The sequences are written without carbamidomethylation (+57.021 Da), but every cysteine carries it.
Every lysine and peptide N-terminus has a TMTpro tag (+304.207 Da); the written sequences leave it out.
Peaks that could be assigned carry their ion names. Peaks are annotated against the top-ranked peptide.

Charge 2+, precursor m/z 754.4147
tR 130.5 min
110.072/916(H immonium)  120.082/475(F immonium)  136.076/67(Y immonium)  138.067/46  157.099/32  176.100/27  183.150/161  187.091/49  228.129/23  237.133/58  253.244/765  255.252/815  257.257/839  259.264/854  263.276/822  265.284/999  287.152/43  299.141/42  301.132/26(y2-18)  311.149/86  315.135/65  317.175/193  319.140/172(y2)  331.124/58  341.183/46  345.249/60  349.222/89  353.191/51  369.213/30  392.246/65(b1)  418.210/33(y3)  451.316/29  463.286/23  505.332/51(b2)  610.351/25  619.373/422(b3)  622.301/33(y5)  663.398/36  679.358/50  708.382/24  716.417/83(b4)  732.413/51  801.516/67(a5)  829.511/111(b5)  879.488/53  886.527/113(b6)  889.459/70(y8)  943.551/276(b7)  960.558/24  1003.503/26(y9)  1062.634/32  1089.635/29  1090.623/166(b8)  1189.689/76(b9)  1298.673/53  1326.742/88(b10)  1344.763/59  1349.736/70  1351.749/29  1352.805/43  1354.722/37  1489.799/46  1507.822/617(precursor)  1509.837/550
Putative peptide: SINPLGGFVHY - high
PTMs: only the fixed ones; Chemical formula: C65[13C]7H107N15[15N]2O18; Theoretical neutral mass: 1506.8156 Da; Taxon: Cricetulus griseus; Order not shown by the fragments: none

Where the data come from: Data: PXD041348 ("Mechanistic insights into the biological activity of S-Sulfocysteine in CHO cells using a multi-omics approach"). Sample source (organism): Cricetulus griseus. Sample conditions: run type: fraction series; strain: CHO-K1 GS; material: cells; extract: tryptic peptides, high pH reversed-phase fraction; fraction: fraction 4. Digestion enzyme: trypsin. Data were collected on timsTOF Pro.